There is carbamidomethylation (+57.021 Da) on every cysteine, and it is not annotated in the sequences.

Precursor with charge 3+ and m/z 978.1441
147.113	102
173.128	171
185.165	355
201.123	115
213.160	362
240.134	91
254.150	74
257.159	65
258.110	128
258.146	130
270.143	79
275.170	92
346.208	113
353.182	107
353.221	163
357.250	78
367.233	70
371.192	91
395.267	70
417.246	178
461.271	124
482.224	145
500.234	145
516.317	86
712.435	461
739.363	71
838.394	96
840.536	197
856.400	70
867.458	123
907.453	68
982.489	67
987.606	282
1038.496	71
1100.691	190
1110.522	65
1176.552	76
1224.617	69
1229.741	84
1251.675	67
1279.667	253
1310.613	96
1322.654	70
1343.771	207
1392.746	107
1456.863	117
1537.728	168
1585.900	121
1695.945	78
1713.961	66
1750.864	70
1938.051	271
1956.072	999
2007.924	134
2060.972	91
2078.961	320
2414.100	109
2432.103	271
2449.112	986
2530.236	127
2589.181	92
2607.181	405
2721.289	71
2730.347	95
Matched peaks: none made
Hits: not identified
Neutral mass: 2931.410 Da

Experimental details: Sample origin: Cricetulus griseus. Proteins were subjected to digestion with trypsin. Acquisition was done on Q Exactive HF. The peak lists were processed by MaxQuant, which moves fragments of known charge to their 1+ m/z.